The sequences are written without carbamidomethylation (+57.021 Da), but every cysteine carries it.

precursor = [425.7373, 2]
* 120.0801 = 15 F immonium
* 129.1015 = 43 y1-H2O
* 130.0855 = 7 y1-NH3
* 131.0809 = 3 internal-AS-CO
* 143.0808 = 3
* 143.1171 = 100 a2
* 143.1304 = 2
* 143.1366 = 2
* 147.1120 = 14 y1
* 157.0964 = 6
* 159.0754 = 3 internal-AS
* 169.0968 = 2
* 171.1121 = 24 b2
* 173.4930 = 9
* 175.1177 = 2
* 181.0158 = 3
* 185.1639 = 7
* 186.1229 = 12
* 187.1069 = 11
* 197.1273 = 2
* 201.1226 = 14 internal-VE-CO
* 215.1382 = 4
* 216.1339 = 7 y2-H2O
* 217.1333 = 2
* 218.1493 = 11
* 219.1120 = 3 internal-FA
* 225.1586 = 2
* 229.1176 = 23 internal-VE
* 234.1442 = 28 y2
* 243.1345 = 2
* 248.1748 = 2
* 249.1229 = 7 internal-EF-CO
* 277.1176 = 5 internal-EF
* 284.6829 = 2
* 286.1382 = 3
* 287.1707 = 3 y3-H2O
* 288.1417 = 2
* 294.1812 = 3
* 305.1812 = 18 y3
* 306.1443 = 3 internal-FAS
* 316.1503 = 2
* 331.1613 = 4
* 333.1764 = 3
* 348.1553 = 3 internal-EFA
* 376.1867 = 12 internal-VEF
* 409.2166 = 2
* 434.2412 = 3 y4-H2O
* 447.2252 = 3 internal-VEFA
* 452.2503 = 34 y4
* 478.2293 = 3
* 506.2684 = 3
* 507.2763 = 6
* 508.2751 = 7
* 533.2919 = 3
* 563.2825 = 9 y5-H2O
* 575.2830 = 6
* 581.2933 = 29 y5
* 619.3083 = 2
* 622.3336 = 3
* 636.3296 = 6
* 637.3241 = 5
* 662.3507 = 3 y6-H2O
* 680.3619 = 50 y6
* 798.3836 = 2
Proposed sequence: GIVEFASK
Match confidence: 90%
Not ruled out: AVFTVDAK (5%)
Another sequence also explains some of the peaks.
Mods: none; Monoisotopic mass: 849.4596 Da; Matched intensity: 76%; Cleavages seen: 6 of 7; Order not fixed by the main ion series: G1-I2

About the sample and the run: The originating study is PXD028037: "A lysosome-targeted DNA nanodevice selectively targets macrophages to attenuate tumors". Sample: Mus musculus. Enzyme: trypsin. Recorded with HCD fragmentation (instrument: Orbitrap Fusion Lumos).